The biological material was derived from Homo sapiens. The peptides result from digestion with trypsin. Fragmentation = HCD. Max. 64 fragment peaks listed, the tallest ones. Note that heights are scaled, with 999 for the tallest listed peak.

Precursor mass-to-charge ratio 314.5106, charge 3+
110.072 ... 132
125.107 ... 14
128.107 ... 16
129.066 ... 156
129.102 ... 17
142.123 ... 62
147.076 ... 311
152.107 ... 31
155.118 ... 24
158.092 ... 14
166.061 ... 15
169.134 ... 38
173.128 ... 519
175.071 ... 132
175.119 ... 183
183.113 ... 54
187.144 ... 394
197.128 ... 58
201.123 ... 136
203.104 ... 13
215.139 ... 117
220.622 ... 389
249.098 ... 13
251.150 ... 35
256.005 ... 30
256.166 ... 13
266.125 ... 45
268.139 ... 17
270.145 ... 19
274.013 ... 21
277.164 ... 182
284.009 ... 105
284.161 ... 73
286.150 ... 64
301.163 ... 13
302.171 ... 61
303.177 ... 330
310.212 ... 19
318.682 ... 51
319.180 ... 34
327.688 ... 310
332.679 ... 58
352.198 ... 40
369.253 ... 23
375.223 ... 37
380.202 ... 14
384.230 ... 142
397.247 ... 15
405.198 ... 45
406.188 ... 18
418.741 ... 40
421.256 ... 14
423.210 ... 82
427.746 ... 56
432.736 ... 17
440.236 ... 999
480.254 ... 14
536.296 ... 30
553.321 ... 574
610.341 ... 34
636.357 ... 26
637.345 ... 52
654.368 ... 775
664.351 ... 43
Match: SSLTIHQR - 50% / SSLTLHQR - 50%
Mass alone cannot separate the I and L versions.
Annotation, assuming the first: immonium H at 110.072; a2 at 147.076; y1-NH3 at 158.092; internal SL-CO at 173.128; b2 at 175.071; y1 at 175.119; internal SL-H2O at 183.113; internal LT-CO at 187.144; internal LT-H2O at 197.128; internal SL at 201.123; internal LT at 215.139; y3(2+) at 220.622; internal IH at 251.150; internal HQ at 266.125; b3-H2O at 270.145; y4(2+) at 277.164; internal SLT-H2O at 284.161; y2-NH3 at 286.150; internal SLT at 302.171; y2 at 303.177; y5-H2O(2+) at 318.682; y5(2+) at 327.688; internal TIH at 352.198; y6-H2O(2+) at 375.223; y6(2+) at 384.230; y7-H2O(2+) at 418.741; y3-NH3 at 423.210; y7(2+) at 427.746; y3 at 440.236; internal TIHQ at 480.254; y4-NH3 at 536.296; y4 at 553.321; y5-H2O at 636.357; y5-NH3 at 637.345; y5 at 654.368